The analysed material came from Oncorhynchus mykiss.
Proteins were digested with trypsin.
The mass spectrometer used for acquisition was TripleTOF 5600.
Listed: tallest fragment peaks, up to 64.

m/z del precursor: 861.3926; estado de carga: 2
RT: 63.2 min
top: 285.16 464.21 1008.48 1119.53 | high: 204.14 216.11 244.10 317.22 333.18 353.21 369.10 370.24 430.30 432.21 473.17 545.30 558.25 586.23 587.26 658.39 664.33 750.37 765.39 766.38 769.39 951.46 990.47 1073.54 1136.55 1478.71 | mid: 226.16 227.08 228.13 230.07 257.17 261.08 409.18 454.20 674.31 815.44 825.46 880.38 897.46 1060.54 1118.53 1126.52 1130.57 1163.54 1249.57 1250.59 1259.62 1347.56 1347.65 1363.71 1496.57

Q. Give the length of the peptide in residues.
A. Residues: 15.

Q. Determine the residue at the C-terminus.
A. The residue is lysine (K).

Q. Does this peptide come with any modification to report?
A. No modifications to list.

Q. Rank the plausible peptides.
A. NEDNLQGWTTVMEGK
Est. probability: 0.99
Lower-ranked matches: none

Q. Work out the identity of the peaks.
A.
204.14  y2+
244.10  b2+
333.18  y3+
464.21  y4+
473.17  b4+
664.33  y6+
765.39  y7+
951.46  y8+
990.47  y9-H2O+
1008.48  y9+
1118.53  y10-H2O+
1119.53  y10-NH3+
1136.55  y10+
1478.71  y13+

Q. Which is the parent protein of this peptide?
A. UMP-CMP kinase (CMPK1, A0A060VN21), residues 120 to 134.

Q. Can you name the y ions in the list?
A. y2, y3, y4, y6, y7, y8, y9, y10 and y13.